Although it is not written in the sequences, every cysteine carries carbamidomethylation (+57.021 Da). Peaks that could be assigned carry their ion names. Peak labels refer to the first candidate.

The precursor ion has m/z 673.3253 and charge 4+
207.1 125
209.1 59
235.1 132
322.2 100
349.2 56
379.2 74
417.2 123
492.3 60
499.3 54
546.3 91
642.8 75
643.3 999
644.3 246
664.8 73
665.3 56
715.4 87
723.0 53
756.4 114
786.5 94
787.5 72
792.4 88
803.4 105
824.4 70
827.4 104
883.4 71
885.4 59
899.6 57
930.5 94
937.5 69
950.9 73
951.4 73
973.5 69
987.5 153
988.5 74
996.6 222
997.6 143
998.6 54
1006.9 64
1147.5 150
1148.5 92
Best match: unknown
Neutral mass: 2689.272 Da

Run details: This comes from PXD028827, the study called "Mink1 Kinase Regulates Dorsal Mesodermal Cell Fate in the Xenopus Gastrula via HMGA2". The sample analysed here came from Xenopus tropicalis. The sample: material: whole embryo lysate, soluble fraction; genotype: mink1 crispant; treatment: Cas9 with mink1 sgRNA injection; time: stage 10. Run on LTQ Orbitrap Elite. Expect fragment mass errors of up to 0.5 m/z.